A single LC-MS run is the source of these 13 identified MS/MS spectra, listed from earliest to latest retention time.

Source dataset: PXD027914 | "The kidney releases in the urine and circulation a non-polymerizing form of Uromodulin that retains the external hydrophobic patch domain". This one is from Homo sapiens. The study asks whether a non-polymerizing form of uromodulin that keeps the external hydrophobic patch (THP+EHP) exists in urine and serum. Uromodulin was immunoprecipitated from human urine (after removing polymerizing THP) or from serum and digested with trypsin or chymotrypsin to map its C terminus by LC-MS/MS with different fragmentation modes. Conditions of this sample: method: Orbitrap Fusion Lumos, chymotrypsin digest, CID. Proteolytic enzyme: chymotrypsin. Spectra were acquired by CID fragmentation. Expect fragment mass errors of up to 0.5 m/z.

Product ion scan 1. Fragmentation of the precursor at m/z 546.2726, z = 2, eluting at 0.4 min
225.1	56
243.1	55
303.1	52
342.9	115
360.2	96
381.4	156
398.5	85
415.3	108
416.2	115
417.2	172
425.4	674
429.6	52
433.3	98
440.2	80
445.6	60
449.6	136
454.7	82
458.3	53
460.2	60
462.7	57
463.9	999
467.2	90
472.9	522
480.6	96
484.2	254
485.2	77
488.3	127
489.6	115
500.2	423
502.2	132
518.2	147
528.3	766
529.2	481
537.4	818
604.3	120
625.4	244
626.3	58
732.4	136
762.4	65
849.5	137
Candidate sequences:
1. LESHHKGHF (99%)
Interpreted peaks:
463.9,b8++
537.4,precursor-H2O++
425.4,y7++
625.4,y5
849.5,y7
732.4,b6
488.3,y4
604.3,b5
360.2,y3
467.2,b4
762.4,y6
626.3,y5 13C
225.1,b2-H2O
243.1,b2
303.1,y2

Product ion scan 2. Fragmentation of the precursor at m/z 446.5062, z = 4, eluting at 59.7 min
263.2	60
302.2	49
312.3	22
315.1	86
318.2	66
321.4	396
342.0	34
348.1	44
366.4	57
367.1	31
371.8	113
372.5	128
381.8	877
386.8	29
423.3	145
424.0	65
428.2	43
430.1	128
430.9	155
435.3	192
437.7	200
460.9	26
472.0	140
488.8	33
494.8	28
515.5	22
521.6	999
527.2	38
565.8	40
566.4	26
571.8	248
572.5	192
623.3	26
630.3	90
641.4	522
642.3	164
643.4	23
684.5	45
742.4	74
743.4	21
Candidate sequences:
1. AKQHGIPIPVTPKNPW (99%)
Interpreted peaks:
521.6,b10++
381.8,b11+++
641.4,y5
321.4,y5++
571.8,b11++
642.3,y5 13C
423.3,b8++
472.0,b9++
371.8,y6++
315.1,b9+++
742.4,y6
302.2,y2
684.5,b13++
743.4,y6 13C

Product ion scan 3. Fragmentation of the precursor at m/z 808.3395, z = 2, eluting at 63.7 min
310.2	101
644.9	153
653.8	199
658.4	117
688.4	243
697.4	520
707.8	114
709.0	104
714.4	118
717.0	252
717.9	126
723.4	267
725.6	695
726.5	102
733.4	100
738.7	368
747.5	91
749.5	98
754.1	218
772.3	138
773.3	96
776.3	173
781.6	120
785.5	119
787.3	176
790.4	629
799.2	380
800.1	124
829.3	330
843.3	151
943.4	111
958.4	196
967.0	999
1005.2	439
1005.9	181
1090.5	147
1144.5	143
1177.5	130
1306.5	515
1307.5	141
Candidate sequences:
1. AVGDEWERM(+15.99)SESGF (99%)
Interpreted peaks:
697.4,b12++
1306.5,b11
799.2,precursor-H2O++
829.3,y7
723.4,y12++
653.8,b11++
958.4,y8
787.3,b7
1090.5,b9
1144.5,y9
1307.5,b11 13C
1177.5,b10
714.4,y12-H2O++
658.4,b6
943.4,b8
310.2,y3

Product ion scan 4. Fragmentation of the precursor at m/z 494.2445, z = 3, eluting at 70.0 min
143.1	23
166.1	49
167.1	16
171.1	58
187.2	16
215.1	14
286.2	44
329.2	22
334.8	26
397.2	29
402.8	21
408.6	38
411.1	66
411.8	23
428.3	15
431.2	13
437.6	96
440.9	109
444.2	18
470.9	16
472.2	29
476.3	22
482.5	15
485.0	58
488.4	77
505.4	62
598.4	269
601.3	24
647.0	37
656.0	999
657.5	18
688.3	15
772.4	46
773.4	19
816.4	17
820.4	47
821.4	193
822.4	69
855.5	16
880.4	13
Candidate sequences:
1. GLDWEPDSGHVRL (90%)
Interpreted peaks:
656.0,y11++
598.4,y10++
440.9,y8++
437.6,y11+++
488.4,precursor-H2O+++
505.4,y9++
171.1,b2
286.2,b3
472.2,b4
334.8,y6++
601.3,b5
143.1,a2
880.4,y8

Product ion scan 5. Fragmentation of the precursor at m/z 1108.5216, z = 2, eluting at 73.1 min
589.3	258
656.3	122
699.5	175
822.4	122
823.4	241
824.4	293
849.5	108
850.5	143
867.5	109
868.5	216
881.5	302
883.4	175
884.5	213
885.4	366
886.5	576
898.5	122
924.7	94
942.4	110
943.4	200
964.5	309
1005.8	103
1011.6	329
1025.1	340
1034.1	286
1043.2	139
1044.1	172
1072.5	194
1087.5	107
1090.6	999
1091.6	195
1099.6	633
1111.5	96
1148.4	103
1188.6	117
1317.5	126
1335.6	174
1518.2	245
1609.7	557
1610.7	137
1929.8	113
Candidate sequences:
1. EGYKEPC(+57.02)GGLEDAVNEAKHL (90%)
Interpreted peaks:
1099.6,precursor-H2O++
1609.7,y15
881.5,y8
589.3,b5-H2O
1335.6,b12
1044.1,y19++
1043.2,b19++
1610.7,y15 13C
1317.5,b12-H2O
1929.8,b18-H2O

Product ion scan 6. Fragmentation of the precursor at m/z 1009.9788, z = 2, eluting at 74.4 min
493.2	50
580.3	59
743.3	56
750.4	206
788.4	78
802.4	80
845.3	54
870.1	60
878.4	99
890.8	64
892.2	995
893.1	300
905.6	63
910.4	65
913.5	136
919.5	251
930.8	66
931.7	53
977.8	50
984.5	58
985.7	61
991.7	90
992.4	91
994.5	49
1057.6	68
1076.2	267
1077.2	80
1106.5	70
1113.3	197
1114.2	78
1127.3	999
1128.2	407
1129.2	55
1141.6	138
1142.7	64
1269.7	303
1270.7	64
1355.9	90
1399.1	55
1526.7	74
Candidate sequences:
1. SRALEGEGIVEQPC(+57.02)PDVY (90%)
Interpreted peaks:
1269.7,b12
919.5,b17++
750.4,y6
1141.6,b11
913.5,b9
878.4,y7
1526.7,b14
1106.5,y9
1142.7,b11 13C
1270.7,b12 13C
984.5,a10
743.3,b7
493.2,y4
994.5,b10-H2O

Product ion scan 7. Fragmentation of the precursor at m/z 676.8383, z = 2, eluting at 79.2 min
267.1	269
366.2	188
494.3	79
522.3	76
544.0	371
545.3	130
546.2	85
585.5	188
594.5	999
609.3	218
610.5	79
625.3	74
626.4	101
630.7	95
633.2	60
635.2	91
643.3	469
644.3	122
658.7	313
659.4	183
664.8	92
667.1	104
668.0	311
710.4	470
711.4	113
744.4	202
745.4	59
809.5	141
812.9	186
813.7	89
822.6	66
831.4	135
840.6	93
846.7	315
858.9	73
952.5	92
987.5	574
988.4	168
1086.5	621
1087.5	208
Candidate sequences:
1. QADTQVTSGVVTF (99%)
Interpreted peaks:
1086.5,b11
987.5,b10
710.4,y7
643.3,b6
668.0,precursor-H2O++
267.1,y2
609.3,y6
1087.5,b11 13C
744.4,b7
366.2,y3
988.4,b10 13C
809.5,y8
831.4,b8
644.3,b6 13C
711.4,y7 13C
626.4,b6-NH3
610.5,y6 13C
522.3,y5
625.3,b6-H2O
745.4,b7 13C

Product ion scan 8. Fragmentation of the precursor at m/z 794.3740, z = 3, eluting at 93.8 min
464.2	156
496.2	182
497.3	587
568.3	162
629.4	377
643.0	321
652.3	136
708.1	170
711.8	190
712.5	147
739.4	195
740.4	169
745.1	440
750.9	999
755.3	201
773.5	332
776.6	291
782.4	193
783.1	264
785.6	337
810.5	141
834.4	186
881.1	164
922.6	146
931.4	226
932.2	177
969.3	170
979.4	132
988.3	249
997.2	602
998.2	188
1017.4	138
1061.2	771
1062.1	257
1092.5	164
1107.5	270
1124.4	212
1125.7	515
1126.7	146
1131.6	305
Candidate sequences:
1. GGFGGGAGGGDGGILTANEKSTMQEL (90%)
Interpreted peaks:
1061.2,b24++
997.2,b23++
1125.7,b25++
773.5,b19++
643.0,b17-H2O++
931.4,b22++
739.4,y13++
881.1,b21++
922.6,b22-H2O++
1017.4,b14
652.3,b17++

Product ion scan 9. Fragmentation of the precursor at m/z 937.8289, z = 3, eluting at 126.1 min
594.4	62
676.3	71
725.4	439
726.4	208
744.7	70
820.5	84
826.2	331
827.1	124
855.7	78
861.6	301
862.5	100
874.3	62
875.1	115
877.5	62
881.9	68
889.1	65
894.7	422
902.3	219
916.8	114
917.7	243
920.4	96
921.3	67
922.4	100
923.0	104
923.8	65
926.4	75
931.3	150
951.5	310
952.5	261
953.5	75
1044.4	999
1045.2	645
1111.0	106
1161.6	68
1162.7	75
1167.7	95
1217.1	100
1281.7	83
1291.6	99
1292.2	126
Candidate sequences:
1. SLVVHGPGDLRLENYPIPEPGPNEVL (90%)
Interpreted peaks:
1044.4,b19++
725.4,y7
826.2,b15++
951.5,y9
861.6,b24+++
726.4,y7 13C
931.3,b17++
1291.6,b24++
744.7,b14++
1161.6,y11

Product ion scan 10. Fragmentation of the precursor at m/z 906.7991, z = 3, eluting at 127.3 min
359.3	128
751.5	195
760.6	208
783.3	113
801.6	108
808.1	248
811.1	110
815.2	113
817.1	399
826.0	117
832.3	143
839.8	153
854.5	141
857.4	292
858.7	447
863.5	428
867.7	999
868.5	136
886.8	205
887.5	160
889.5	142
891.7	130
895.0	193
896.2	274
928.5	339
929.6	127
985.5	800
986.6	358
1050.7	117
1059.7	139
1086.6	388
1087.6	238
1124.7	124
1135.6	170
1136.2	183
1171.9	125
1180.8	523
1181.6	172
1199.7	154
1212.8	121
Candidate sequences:
1. C(+57.02)AKGC(+57.02)AAILDTGTSLITGPTEEIRAL (90%)
Interpreted peaks:
867.7,b17++
985.5,y9
1180.8,b23++
858.7,b17-H2O++
863.5,b25+++
817.1,b16++
1086.6,y10
986.6,y9 13C
928.5,y8
896.2,b18++
808.1,b16-H2O++
1087.6,y10 13C
760.6,b15++
1181.6,y11-H2O
1199.7,y11
832.3,b8
1059.7,b21++
359.3,y3
929.6,y8 13C
1050.7,b21-H2O++

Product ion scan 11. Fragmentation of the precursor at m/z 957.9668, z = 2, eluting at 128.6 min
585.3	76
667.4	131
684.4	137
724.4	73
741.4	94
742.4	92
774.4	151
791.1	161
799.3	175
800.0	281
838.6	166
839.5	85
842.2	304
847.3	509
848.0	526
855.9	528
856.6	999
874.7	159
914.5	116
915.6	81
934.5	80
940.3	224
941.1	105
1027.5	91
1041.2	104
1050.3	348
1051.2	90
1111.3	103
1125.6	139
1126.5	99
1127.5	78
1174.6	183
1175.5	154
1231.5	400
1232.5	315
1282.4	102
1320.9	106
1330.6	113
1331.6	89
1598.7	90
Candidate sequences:
1. DNLLEVGPIC(+57.02)NKEDIW (90%)
Interpreted peaks:
855.9,b15++
1231.5,y10
1232.5,y10 13C
1174.6,y9
838.6,b8
1175.5,y9 13C
684.4,b6
667.4,b6-NH3
1330.6,y11
1111.3,b10
741.4,b7
1331.6,y11 13C
839.5,b8 13C
934.5,b9-NH3
585.3,b5
724.4,b7-NH3

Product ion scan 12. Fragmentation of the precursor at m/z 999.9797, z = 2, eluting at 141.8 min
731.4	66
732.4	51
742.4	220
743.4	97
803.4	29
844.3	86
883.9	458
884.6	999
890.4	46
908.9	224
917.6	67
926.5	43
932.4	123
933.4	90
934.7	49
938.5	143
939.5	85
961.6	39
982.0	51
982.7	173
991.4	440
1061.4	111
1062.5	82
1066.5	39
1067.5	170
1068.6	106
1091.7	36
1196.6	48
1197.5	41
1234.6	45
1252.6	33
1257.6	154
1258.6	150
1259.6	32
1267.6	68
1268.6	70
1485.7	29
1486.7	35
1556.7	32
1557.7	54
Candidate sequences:
1. MDMLQLAEEPVPQAGQEL (90%)
Interpreted peaks:
991.4,precursor-H2O++
742.4,y7
1067.5,y10
1257.6,b11
1258.6,b11 13C
938.5,y9
932.4,b8
1061.4,b9
1068.6,y10 13C
743.4,y7 13C
933.4,b8 13C
939.5,y9 13C
1062.5,b9 13C
1267.6,y12
732.4,b6
1196.6,y11
1197.5,y11 13C
803.4,b7

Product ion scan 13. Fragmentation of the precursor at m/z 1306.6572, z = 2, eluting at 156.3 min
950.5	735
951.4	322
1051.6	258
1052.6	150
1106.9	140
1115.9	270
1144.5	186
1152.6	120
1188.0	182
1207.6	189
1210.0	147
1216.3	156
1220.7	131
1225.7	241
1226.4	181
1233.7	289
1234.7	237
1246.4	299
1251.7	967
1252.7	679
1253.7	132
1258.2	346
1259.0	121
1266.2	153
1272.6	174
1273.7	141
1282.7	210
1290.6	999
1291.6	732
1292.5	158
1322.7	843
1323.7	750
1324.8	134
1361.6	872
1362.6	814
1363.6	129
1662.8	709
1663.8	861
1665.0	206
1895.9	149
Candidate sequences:
1. TAVAEVFPHVTVAPGWPEEVLGSGY (90%)
Interpreted peaks:
1290.6,y12
1251.7,b12
1361.6,y13
1663.8,b16 13C
1322.7,b13
1362.6,y13 13C
1323.7,b13 13C
950.5,y9
1291.6,y12 13C
1662.8,b16
1252.7,b12 13C
951.4,y9 13C
1233.7,b12-H2O
1051.6,b10
1234.7,b12-H2O 13C
1272.6,y12-H2O
1216.3,b24++
1052.6,b10 13C
1273.7,y12-H2O 13C
1220.7,y23++
1152.6,b11